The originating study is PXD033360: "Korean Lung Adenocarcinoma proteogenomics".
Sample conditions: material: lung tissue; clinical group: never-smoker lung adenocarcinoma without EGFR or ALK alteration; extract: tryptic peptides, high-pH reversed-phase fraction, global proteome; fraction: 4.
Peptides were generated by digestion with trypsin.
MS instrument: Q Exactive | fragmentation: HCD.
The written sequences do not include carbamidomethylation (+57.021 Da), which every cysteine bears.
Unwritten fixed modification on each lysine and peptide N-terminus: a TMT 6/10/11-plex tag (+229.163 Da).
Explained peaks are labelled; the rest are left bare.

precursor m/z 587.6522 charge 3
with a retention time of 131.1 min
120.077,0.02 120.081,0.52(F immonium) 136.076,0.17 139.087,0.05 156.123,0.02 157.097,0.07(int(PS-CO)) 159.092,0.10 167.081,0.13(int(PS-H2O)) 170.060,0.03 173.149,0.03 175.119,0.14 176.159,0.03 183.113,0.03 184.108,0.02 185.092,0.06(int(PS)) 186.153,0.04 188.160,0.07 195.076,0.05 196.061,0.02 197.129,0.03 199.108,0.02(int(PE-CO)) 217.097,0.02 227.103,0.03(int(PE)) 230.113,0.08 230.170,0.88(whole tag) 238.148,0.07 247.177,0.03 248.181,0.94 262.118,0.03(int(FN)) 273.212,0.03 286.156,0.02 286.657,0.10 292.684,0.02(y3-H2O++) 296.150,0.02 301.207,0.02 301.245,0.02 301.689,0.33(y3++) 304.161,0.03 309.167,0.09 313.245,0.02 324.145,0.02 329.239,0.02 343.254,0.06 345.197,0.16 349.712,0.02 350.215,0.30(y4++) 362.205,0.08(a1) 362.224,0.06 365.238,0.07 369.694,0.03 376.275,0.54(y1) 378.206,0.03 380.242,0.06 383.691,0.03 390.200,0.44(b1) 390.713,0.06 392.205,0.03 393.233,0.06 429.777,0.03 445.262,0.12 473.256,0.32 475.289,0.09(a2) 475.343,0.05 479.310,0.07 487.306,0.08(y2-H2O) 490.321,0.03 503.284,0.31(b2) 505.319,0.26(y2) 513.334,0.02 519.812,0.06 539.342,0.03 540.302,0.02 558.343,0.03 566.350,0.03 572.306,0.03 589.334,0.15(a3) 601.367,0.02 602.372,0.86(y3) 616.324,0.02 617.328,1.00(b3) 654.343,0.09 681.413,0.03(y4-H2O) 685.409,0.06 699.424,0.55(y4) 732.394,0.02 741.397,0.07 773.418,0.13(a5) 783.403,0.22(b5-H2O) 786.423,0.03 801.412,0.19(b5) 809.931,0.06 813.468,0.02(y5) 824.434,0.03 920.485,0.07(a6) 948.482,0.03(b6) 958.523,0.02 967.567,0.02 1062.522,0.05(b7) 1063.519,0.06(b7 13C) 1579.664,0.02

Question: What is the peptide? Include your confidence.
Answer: CLNPSFNPPEK, probability 0.99

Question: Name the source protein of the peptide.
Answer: Follistatin-related protein 1 (FSTL1, Q12841), residues 221 to 231.

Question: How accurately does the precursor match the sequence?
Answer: The mass error is +0.8 ppm, as the calculated m/z is 587.6517.

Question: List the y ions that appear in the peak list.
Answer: y1, y2, y3, y4 and y5.

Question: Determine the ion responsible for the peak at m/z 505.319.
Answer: Ion: y2. m/z: 505.319. Corresponds to the last 2 residues (EK), charge 1+.